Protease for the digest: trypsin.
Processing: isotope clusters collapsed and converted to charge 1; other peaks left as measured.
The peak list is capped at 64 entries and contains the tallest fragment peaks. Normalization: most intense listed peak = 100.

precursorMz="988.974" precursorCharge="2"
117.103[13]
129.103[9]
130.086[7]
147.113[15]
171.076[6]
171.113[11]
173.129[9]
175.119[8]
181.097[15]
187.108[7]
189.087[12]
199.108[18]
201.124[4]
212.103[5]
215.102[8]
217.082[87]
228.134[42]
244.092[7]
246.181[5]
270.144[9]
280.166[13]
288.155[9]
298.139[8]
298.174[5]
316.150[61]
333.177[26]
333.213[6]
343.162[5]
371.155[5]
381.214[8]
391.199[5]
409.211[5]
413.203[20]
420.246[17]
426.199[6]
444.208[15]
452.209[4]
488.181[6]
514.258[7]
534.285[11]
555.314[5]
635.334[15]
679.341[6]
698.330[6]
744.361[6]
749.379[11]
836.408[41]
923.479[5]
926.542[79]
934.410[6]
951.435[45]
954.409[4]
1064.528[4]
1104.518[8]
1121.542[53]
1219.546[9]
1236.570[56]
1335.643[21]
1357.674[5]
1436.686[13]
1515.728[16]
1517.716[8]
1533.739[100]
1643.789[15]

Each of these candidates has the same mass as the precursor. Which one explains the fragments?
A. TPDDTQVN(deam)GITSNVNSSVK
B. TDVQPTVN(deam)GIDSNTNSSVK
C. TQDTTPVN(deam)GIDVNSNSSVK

B, i.e. TDVQPTVN(deam)GIDSNTNSSVK. b and y ions matched in the spectrum: 6 for A, 18 for B and 5 for C.

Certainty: 99%
Assignments: y1-H2O = 129.103 | y1-NH3 = 130.086 | y1 = 147.113 | internal GI = 171.113 | internal TV-CO = 173.129 | internal PT-H2O = 181.097 | internal SV = 187.108 | a2 = 189.087 | internal PT = 199.108 | internal TV = 201.124 | internal DV = 215.102 | b2 = 217.082 | internal VQ = 228.134 | y2 = 246.181 | internal PTV-H2O = 280.166 | a3 = 288.155 | b3-H2O = 298.139 | internal PTV = 298.174 | b3 = 316.150 | y3 = 333.213 | internal DVQ = 343.162 | internal PTVN(deam) = 413.203 | y4 = 420.246 | b4-H2O = 426.199 | b4 = 444.208 | y5 = 534.285 | y6 = 635.334 | y7 = 749.379 | y8 = 836.408 | y9-NH3 = 934.410 | y9 = 951.435 | y10 = 1064.528 | y11-NH3 = 1104.518 | y11 = 1121.542 | y12-NH3 = 1219.546 | y12 = 1236.570 | y13 = 1335.643 | y14 = 1436.686 | y15-H2O = 1515.728 | y15 = 1533.739 | y16-H2O = 1643.789